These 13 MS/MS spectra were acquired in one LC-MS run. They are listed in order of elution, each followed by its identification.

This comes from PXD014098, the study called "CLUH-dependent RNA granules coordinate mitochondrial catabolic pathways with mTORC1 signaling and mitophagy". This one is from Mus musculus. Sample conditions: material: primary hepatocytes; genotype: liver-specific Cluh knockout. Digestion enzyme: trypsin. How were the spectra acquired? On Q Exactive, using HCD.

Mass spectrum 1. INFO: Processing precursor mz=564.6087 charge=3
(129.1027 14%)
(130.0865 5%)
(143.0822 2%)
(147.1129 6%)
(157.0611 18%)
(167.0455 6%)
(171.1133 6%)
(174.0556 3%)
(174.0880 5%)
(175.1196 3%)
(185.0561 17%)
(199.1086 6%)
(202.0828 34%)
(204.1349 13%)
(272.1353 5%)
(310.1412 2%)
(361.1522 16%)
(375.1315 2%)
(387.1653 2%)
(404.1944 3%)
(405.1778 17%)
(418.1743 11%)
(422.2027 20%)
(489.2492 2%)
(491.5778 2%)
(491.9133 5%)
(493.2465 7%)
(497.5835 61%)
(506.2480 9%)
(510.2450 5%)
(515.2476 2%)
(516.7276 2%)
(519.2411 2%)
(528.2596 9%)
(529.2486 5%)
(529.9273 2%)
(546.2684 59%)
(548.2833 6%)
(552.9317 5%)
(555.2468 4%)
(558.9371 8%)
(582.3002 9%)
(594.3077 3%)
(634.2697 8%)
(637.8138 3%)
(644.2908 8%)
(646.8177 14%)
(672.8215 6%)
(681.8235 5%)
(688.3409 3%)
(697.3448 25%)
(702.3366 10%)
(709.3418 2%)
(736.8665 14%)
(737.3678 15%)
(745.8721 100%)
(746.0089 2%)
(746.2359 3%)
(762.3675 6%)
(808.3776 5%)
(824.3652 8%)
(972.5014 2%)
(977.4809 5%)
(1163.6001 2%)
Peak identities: 147.1129 y1 +K, 519.2411 y4 +ENE, 634.2697 y5 +D, 762.3675 y6 +K, 489.2492 y8++ +SK, 1163.6001 y10 +SV, 582.3002 y10++, 646.8177 y11++ +E, 697.3448 y12++ +T, 745.8721 y13++ +P, 497.5835 y13+++, 202.0828 b2 +SN, 129.1027 y1-H2O, 130.0865 y1-NH3, 637.8138 y11-H2O++, 688.3409 y12-H2O++, 736.8665 y13-H2O++, 185.0561 b2-NH3, 174.0880 a2, 558.9371 precursor-NH3+++, 171.1133 int(PT-CO), 199.1086 int(PT), 737.3678 y13-H2O++ isotope
What it could be:
* SNPTESVSKKDENEK (prob. 99%)
Elemental formula: C68H114N20O30 | Theoretical neutral mass: 1690.8010 Da | Explained intensity: 55% | Backbone bonds with an ion: 9 of 14 | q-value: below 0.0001
Probably co-isolated: KQEEEPQDDTASTSK, 3+, precursor 564.92. Ions: 515.2476 b4, 594.3077 y6, 644.2908 b5, 709.3418 y7, 824.3652 y8

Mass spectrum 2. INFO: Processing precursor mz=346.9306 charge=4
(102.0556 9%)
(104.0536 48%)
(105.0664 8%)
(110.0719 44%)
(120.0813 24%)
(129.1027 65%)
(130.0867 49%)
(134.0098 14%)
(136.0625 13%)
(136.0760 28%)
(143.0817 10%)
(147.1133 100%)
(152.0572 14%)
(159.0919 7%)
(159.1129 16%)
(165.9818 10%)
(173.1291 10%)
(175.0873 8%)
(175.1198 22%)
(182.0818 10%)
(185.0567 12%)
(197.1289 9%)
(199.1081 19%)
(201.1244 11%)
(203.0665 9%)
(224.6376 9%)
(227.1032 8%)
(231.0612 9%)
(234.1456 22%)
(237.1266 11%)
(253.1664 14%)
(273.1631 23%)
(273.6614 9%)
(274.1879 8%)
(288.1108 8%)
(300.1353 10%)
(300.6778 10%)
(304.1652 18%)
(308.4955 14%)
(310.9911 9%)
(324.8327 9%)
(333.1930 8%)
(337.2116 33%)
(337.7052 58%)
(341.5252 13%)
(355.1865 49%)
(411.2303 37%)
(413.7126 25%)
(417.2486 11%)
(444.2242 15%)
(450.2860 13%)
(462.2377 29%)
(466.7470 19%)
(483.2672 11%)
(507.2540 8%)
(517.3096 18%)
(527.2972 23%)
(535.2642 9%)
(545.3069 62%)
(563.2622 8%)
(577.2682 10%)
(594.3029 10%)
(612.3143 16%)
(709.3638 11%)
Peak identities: 147.1133 y1 +K, 483.2672 y4 +QAH, 612.3143 y5 +E, 709.3638 y6 +P, 355.1865 y6++, 237.1266 y6+++, 545.3069 b5, 129.1027 y1-H2O, 130.0867 y1-NH3, 594.3029 y5-H2O, 253.1664 b2-NH3, 527.2972 b5-H2O, 517.3096 a5, 462.2377 precursor+++, 563.2622 int(PEQAH), 102.0556 imm(E), 104.0536 imm(M), 110.0719 imm(H)
What it could be:
* IRTSSMPEQAHK (prob. 90%)
Elemental formula: C57H97N19O19S | Theoretical neutral mass: 1383.6929 Da | Explained intensity: 46% | Backbone bonds with an ion: 5 of 11 | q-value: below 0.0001

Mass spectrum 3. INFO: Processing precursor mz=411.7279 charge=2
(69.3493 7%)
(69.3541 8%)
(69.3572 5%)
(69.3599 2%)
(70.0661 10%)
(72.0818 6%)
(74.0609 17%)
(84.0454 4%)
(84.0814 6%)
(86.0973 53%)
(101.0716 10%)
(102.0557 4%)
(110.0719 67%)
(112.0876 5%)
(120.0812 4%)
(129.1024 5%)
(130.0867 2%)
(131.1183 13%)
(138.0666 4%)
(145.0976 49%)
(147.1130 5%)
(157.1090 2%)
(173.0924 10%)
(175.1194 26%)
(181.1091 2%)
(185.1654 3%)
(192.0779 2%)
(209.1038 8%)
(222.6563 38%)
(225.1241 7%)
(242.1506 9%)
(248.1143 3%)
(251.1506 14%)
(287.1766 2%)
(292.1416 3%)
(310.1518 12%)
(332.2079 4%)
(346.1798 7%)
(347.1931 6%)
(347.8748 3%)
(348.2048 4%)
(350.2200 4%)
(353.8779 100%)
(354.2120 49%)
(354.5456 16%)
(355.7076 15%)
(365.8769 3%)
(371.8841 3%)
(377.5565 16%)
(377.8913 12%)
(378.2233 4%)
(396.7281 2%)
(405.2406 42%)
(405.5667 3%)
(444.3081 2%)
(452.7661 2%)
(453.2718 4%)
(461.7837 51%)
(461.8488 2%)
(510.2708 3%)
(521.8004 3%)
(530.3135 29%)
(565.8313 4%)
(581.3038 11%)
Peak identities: 175.1194 y1 +R, 510.2708 y4 +TFS, 581.3038 y5 +A, 242.1506 b2 +LQ, 157.1090 y1-H2O, 346.1798 y6-H2O++, 225.1241 b2-NH3, 74.0609 imm(T), 84.0454 imm(Q-NH3), 86.0973 imm(L/I), 101.0716 imm(Q), 112.0876 imm(R-NH3), 120.0812 imm(F)
What it could be:
* LQATFSR (prob. 85%)
Elemental formula: C36H59N11O11 | Theoretical neutral mass: 821.4396 Da | Explained intensity: 19% | Backbone bonds with an ion: 3 of 6 | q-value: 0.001

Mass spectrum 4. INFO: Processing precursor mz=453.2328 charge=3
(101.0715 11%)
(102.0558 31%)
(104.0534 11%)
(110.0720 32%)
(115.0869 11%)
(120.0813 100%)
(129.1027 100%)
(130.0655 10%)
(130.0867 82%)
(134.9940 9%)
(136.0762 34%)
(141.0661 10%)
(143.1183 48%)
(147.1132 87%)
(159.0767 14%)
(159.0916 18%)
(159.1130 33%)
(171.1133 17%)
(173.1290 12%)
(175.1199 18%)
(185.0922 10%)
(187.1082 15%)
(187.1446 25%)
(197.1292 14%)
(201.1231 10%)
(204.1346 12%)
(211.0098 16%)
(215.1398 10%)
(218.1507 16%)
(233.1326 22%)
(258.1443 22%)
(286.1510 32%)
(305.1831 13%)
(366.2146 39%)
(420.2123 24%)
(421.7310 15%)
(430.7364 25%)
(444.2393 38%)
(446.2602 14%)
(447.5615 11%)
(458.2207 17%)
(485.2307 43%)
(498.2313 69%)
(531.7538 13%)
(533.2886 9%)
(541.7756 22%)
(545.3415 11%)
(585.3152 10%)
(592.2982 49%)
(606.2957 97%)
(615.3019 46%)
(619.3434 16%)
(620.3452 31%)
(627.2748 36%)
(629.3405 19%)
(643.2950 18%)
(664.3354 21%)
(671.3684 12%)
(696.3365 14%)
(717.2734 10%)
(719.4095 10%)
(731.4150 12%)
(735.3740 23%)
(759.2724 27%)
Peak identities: 147.1132 y1 +K, 545.3415 y4 +RLE, 731.4150 y5 +W, 366.2146 y5++, 430.7364 y6++ +E, 286.1510 b2 +RE, 498.2313 b4 +PD, 627.2748 b5 +E, 485.2307 b7++ +WR, 541.7756 b8++ +L, 606.2957 b9++ +E, 129.1027 y1-H2O, 130.0867 y1-NH3, 258.1443 y2-H2O, 421.7310 y6-H2O++, 592.2982 y9-H2O++, 447.5615 precursor-NH3+++, 585.3152 int(EWRL), 102.0558 imm(E), 159.0916 imm(W)
What it could be:
* REPDEWRLEK (prob. 99%)
Elemental formula: C59H92N18O19 | Theoretical neutral mass: 1356.6786 Da | Explained intensity: 48% | Backbone bonds with an ion: 7 of 9 | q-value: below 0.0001

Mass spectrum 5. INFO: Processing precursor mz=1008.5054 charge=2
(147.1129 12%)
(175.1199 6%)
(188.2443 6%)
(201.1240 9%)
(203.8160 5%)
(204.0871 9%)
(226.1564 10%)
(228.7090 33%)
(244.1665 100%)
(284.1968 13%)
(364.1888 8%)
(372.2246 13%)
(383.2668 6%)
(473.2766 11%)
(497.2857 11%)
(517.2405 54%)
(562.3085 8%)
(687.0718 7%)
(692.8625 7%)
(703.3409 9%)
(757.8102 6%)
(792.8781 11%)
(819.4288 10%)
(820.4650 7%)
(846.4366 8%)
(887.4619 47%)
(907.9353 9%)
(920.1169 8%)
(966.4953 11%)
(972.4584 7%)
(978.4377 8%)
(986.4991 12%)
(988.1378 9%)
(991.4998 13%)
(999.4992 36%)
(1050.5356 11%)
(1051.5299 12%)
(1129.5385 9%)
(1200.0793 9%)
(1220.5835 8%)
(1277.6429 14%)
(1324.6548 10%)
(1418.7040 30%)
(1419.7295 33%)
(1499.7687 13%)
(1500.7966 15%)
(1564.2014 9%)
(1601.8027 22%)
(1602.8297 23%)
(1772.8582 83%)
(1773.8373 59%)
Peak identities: 147.1129 y1 +K, 244.1665 y2 +P, 372.2246 y4 +GA, 473.2766 y5 +T, 819.4288 y9, 966.4953 y10 +F, 1129.5385 y11 +Y, 1499.7687 y15, 517.2405 b5, 703.3409 b7 +SV, 887.4619 b9 +AI, 1050.5356 b10 +Y, 1772.8582 b18, 226.1564 y2-H2O, 999.4992 precursor-H2O++, 284.1968 int(VAI), 1051.5299 b10 isotope
What it could be:
* TRSGDSVAIYFTSGTTGAPK (prob. 90%)
Elemental formula: C87H138N24O31 | Theoretical neutral mass: 2014.9960 Da | Explained intensity: 50% | Backbone bonds with an ion: 9 of 19 | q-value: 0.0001

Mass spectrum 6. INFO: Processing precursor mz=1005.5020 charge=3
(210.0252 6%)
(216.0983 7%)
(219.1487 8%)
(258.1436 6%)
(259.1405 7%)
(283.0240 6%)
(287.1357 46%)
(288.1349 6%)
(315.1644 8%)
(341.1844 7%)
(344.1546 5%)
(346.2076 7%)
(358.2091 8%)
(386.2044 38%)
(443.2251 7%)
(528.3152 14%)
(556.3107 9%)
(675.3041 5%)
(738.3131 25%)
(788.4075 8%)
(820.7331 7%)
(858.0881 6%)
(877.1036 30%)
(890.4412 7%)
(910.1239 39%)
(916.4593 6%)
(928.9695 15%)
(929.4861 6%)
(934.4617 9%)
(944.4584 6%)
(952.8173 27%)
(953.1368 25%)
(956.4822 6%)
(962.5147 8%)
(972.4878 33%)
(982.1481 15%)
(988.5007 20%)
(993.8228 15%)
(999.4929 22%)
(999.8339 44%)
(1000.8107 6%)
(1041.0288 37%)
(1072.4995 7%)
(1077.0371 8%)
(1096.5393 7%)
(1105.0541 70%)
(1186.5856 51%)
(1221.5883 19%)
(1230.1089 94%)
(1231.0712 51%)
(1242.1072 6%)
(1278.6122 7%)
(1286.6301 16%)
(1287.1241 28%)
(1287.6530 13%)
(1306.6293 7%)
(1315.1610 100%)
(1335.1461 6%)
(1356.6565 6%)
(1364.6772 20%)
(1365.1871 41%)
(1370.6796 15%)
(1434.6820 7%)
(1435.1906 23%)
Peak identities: 346.2076 y3 +AQK, 916.4593 y8, 928.9695 y16++, 972.4878 y17++ +S, 1041.0288 y18++ +H, 1105.0541 y20++ +GA, 1186.5856 y21++ +Y, 1230.1089 y22++ +S, 1286.6301 y23++ +L, 1315.1610 y24++ +G, 1364.6772 y25++ +V, 952.8173 y27+++ +GA, 216.0983 b3 +ASG, 287.1357 b4 +A, 386.2044 b5 +V, 443.2251 b6 +G, 556.3107 b7 +L, 934.4617 b11, 1335.1461 b26++, 1370.6796 b27++ +A, 1434.6820 b28++ +Q, 258.1436 y2-NH3, 1096.5393 y20-NH3++, 1221.5883 y22-NH3++, 1306.6293 y24-NH3++, 788.4075 b9-H2O, 259.1405 a4, 358.2091 a5, 528.3152 a7, 999.4929 precursor-H2O+++, 999.8339 precursor-NH3+++, 315.1644 int(SNL), 1287.1241 y23++ isotope, 1365.1871 y25++ isotope, 1435.1906 b28++ isotope
What it could be:
* ASGAVGLSYGAHSNLC[Carbamidomethyl]VNQIVRNGNEAQK (prob. 99%)
Elemental formula: C125H204N42O43S | Theoretical neutral mass: 3013.4788 Da | Explained intensity: 70% | Backbone bonds with an ion: 15 of 28 | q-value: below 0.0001

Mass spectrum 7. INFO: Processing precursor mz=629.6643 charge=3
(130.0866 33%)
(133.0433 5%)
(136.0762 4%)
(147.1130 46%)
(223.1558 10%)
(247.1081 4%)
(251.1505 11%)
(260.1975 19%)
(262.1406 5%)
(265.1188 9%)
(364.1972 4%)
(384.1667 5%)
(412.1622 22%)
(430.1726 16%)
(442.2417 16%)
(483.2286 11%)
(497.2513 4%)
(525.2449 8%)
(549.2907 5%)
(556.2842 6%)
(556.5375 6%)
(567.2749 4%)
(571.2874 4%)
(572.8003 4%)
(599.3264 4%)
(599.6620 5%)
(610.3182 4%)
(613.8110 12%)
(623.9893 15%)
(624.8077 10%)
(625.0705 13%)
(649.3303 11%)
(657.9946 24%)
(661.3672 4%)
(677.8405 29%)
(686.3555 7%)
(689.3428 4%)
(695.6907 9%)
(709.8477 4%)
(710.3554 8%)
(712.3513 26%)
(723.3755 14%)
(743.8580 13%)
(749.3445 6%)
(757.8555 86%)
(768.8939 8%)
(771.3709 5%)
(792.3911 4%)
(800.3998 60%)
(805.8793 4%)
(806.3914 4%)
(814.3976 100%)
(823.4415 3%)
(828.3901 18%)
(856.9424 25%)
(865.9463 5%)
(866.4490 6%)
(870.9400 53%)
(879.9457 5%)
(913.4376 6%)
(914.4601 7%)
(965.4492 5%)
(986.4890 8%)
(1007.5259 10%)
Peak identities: 147.1130 y1 +K, 260.1975 y2 +I, 661.3672 y6, 723.3755 y12++, 865.9463 y15++ +GVE, 442.2417 b4, 571.2874 b5 +E, 364.1972 b6++ +R, 549.2907 b9++ +IQE, 613.8110 b10++ +E, 649.3303 b11++ +A, 677.8405 b12++ +G, 757.8555 b13++ +C[Carbamidomethyl], 814.3976 b14++ +L, 870.9400 b15++ +I, 130.0866 y1-NH3, 856.9424 y15-H2O++, 710.3554 b6-NH3, 823.4415 b7-NH3, 749.3445 b13-NH3++, 805.8793 b14-NH3++, 623.9893 precursor-NH3+++, 133.0433 imm(C(cam)), 866.4490 y15++ isotope
What it could be:
* RGVEERIQEEAGC[Carbamidomethyl]LIK (prob. 99%)
Elemental formula: C78H135N25O27S | Theoretical neutral mass: 1885.9680 Da | Explained intensity: 57% | Backbone bonds with an ion: 11 of 15 | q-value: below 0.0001
Probably co-isolated: EYHLPVNREPNSLHGGFTGFDK, 4+, precursor 629.31. Ions: 262.1406 y2, 430.1726 b3, 567.2749 y5, 771.3709 y7, 828.3901 y8, 965.4492 y9

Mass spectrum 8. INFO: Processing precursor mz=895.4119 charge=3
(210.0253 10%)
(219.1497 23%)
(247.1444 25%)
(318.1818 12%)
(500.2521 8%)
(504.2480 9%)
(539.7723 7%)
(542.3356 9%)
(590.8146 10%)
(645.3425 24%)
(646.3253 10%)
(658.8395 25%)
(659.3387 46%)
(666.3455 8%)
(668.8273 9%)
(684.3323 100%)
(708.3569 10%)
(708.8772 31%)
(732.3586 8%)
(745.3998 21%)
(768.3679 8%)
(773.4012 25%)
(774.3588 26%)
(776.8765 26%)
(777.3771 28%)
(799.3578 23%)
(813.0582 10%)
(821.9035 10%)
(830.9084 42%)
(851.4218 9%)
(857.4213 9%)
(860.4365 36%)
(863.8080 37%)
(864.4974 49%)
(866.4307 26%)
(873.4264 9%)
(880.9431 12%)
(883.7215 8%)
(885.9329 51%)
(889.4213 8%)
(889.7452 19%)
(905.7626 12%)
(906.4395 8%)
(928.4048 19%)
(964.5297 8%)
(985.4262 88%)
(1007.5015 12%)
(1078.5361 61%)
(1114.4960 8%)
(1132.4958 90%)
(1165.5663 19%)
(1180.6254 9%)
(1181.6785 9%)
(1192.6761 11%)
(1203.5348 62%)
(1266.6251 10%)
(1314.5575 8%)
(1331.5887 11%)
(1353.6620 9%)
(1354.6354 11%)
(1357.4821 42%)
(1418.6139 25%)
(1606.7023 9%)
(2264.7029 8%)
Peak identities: 500.2521 y4, 684.3323 y6 +PS, 799.3578 y7 +D, 928.4048 y8 +E, 985.4262 y9 +G, 1132.4958 y10 +F, 1203.5348 y11 +A, 1331.5887 y12 +Q, 1418.6139 y13 +S, 1606.7023 y15 +ST, 646.3253 b5, 745.3998 b6 +V, 860.4365 b7 +D, 1007.5015 b8 +F, 504.2480 b8++, 1078.5361 b9 +A, 539.7723 b9++, 1165.5663 b10 +S, 1266.6251 b11 +T, 1353.6620 b12 +S, 776.8765 b14++ +QA, 1114.4960 y10-H2O, 1314.5575 y12-NH3, 732.3586 b13-H2O++, 768.3679 b14-NH3++, 889.4213 precursor-H2O+++, 889.7452 precursor-NH3+++, 777.3771 b14++ isotope
What it could be:
* FNRDLVDFASTSQAFGEDPSSHEK (prob. 99%)
Elemental formula: C116H170N32O42 | Theoretical neutral mass: 2683.2150 Da | Explained intensity: 52% | Backbone bonds with an ion: 15 of 23 | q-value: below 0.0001

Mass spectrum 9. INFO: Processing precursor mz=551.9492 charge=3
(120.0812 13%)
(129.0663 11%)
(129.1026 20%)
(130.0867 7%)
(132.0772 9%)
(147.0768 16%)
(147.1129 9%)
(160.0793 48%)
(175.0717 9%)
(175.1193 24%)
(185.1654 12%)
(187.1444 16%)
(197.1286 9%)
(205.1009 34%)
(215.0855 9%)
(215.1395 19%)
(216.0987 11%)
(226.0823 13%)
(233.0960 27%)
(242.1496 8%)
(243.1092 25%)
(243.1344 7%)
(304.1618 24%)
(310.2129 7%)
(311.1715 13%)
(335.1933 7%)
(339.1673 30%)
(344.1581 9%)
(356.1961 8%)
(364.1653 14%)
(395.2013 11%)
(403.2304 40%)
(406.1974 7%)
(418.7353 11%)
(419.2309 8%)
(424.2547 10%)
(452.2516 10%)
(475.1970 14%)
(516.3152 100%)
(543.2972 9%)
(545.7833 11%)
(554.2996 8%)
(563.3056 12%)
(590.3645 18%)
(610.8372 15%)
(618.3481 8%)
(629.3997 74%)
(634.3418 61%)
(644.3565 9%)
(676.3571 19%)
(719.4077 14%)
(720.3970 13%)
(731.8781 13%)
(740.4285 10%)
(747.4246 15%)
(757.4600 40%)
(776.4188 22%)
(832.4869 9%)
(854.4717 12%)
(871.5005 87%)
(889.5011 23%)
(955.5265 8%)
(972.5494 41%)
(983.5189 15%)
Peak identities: 147.1129 y1 +K, 590.3645 y5, 719.4077 y6 +E, 832.4869 y7 +L, 554.2996 y9++ +QM[Oxidation], 610.8372 y10++ +L, 676.3571 y11++ +M, 175.0717 b2 +SS, 129.1026 y1-H2O, 130.0867 y1-NH3, 545.7833 y9-NH3++, 644.3565 y11-CH4SO++, 731.8781 y12-NH3++, 147.0768 a2
What it could be:
* SSQMLQM[Oxidation]LESSLRK (prob. 90%)
Elemental formula: C67H120N20O24S2 | Theoretical neutral mass: 1652.8226 Da | Explained intensity: 14% | Backbone bonds with an ion: 8 of 13 | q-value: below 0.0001

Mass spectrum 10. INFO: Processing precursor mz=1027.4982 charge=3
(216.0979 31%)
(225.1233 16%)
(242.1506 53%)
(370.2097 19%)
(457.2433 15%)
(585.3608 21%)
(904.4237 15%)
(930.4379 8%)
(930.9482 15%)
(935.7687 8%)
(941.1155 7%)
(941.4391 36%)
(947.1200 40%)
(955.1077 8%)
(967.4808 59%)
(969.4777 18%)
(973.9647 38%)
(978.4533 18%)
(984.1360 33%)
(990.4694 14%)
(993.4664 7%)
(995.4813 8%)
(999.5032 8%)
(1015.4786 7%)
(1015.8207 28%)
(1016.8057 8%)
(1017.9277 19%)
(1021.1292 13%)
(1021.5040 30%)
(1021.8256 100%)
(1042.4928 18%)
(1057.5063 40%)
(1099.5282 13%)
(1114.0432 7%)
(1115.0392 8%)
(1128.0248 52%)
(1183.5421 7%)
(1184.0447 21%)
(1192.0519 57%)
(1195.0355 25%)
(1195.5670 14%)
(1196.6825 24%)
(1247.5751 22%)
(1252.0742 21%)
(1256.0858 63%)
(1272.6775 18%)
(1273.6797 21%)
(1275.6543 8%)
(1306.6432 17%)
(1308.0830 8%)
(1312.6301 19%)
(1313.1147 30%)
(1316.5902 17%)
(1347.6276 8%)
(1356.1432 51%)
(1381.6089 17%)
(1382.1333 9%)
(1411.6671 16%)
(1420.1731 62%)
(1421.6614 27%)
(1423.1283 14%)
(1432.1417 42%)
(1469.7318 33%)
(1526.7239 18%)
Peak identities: 967.4808 y7, 973.9647 y16++, 1042.4928 y17++ +H, 1128.0248 y19++ +GN, 1192.0519 y20++ +Q, 1256.0858 y21++ +Q, 1312.6301 y22++ +L, 1356.1432 y23++ +S, 1420.1731 y24++ +Q, 947.1200 y24+++, 242.1506 b2 +LQ, 370.2097 b3 +Q, 457.2433 b4 +S, 1057.5063 b19++, 1114.0432 b20++ +L, 1183.5421 y20-NH3++, 1247.5751 y21-NH3++, 1411.6671 y24-NH3++, 225.1233 b2-NH3, 1021.5040 precursor-H2O+++, 1021.8256 precursor-NH3+++, 216.0979 int(QS)
What it could be:
* LQQSLQQGNHSSGSNRLYDLYWQAMR (prob. 99%)
Elemental formula: C132H202N42O42S | Theoretical neutral mass: 3079.4682 Da | Explained intensity: 53% | Backbone bonds with an ion: 10 of 25 | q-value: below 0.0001

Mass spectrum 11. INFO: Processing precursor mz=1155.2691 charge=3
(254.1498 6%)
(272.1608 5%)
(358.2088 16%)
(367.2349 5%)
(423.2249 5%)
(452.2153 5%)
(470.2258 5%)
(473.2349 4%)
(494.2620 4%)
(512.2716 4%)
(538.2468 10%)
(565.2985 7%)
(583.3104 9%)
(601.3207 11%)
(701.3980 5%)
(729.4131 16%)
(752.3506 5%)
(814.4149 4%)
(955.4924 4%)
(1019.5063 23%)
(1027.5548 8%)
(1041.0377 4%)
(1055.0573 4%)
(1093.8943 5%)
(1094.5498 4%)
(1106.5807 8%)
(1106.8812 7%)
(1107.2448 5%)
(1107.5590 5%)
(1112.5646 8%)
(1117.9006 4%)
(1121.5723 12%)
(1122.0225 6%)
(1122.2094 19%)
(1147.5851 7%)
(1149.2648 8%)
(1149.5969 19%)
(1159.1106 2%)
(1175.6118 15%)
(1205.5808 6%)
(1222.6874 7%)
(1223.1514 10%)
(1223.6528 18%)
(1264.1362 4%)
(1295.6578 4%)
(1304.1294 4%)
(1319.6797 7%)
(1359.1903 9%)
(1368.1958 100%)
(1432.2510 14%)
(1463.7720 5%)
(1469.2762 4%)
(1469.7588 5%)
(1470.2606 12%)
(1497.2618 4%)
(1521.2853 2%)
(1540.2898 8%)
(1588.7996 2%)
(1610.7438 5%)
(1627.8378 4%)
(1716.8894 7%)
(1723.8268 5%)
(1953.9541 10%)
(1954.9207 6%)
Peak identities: 423.2249 y3 +FEK, 538.2468 y4 +D, 752.3506 y6 +VD, 1019.5063 y9 +PGL, 1147.5851 y10 +K, 1121.5723 y19++, 1319.6797 y23++, 1368.1958 y24++ +P, 1432.2510 y25++ +K, 1540.2898 y27++ +SE, 1093.8943 y29+++ +SL, 272.1608 b3 +LAS, 601.3207 b6 +LSE, 729.4131 b7 +K, 1222.6874 b12, 1159.1106 b21++, 1223.1514 b22++ +K, 1463.7720 b27++, 1521.2853 b28++ +D, 565.2985 y10-H2O++, 1112.5646 y19-H2O++, 1359.1903 y24-H2O++, 254.1498 b3-H2O, 367.2349 b4-H2O, 583.3104 b6-H2O, 1149.2648 precursor-H2O+++, 1149.5969 precursor-NH3+++, 494.2620 int(PPAID), 1223.6528 b22++ isotope
What it could be:
* LASLSEKPPAIDWAYYRANVAKPGLVDDFEK (prob. 90%)
Elemental formula: C160H243N39O47 | Theoretical neutral mass: 3462.7824 Da | Explained intensity: 61% | Backbone bonds with an ion: 12 of 30 | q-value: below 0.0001
Probably co-isolated: GTMLGKIEFEGQSVDFVDPNK, 2+, precursor 1156.07. Ions: 358.2088 y3, 473.2349 y4, 701.3980 b7, 1205.5808 y11, 1610.7438 y14, 1723.8268 y15

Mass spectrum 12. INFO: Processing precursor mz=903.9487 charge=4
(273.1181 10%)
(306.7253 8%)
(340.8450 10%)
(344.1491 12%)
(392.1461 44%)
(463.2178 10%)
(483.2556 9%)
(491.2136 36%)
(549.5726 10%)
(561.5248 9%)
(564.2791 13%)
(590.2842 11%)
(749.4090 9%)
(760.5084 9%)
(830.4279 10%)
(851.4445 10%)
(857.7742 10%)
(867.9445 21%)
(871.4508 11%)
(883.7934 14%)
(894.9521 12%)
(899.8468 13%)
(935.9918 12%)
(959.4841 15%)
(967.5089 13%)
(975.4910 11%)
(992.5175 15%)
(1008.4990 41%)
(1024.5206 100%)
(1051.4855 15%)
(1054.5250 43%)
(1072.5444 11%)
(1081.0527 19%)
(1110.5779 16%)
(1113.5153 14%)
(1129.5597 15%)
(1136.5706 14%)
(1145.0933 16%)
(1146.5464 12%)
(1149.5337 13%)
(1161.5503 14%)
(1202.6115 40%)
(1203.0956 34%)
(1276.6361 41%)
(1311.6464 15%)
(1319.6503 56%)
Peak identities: 867.9445 y15++, 967.5089 y17++ +QA, 1024.5206 y18++ +N, 1081.0527 y19++ +I, 1145.0933 y20++ +Q, 1202.6115 y21++ +D, 1319.6503 y23++ +SF, 1008.4990 y27+++, 344.1491 b3 +VDE, 491.2136 b4 +F, 590.2842 b5 +V, 975.4910 b9, 894.9521 y16-NH3++, 992.5175 y18-CH4SO++, 1072.5444 y19-NH3++, 1136.5706 y20-NH3++, 463.2178 a4, 273.1181 int(TGN), 392.1461 int(DEF)
What it could be:
* VDEFVTGNLSFDQINQAFDLM[Oxidation]HSGDSIRTVLK (prob. 90%)
Elemental formula: C158H246N42O53S | Theoretical neutral mass: 3611.7566 Da | Explained intensity: 55% | Backbone bonds with an ion: 10 of 31 | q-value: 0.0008

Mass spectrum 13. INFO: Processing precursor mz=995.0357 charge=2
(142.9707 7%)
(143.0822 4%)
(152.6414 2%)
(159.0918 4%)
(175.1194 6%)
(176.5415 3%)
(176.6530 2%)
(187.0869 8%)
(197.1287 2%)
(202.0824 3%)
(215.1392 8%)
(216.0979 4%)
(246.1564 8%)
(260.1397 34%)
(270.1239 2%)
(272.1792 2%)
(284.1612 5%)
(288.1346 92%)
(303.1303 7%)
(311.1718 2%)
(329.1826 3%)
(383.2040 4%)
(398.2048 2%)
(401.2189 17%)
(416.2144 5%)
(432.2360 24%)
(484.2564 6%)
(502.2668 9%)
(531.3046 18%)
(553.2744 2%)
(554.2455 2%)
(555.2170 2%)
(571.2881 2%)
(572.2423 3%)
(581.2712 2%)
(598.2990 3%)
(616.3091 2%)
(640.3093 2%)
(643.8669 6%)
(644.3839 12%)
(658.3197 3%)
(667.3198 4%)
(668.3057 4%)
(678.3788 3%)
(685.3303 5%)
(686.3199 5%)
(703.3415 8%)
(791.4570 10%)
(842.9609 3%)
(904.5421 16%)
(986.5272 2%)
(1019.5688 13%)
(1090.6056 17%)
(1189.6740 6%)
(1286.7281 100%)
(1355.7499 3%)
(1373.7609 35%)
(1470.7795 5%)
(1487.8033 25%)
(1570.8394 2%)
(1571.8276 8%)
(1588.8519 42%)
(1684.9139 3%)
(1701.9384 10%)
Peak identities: 175.1194 y1 +R, 246.1564 y2 +A, 432.2360 y3 +W, 531.3046 y4 +V, 644.3839 y5 +I, 791.4570 y6 +F, 904.5421 y7 +L, 1019.5688 y8 +D, 1090.6056 y9 +A, 1189.6740 y10 +V, 1286.7281 y11 +P, 643.8669 y11++, 1373.7609 y12 +S, 1487.8033 y13 +N, 1588.8519 y14 +T, 1701.9384 y15 +I, 288.1346 b2 +TW, 401.2189 b3 +I, 502.2668 b4 +T, 616.3091 b5 +N, 703.3415 b6 +S, 1355.7499 y12-H2O, 678.3788 y12-H2O++, 1470.7795 y13-NH3, 1570.8394 y14-H2O, 1571.8276 y14-NH3, 1684.9139 y15-NH3, 842.9609 y15-NH3++, 270.1239 b2-H2O, 383.2040 b3-H2O, 484.2564 b4-H2O, 598.2990 b5-H2O, 685.3303 b6-H2O, 686.3199 b6-NH3, 260.1397 a2, 986.5272 precursor-NH3++, 197.1287 int(PV), 202.0824 int(NS), 215.1392 int(IT), 216.0979 int(TN), 284.1612 int(SPV), 303.1303 int(TNS), 311.1718 int(ITN-H2O), 329.1826 int(ITN), 398.2048 int(NSPV), 416.2144 int(ITNS), 159.0918 imm(W)
What it could be:
* TWITNSPVADLFIVWAR (prob. 99%)
Elemental formula: C95H141N23O24 | Theoretical neutral mass: 1988.0520 Da | Explained intensity: 92% | Backbone bonds with an ion: 15 of 16 | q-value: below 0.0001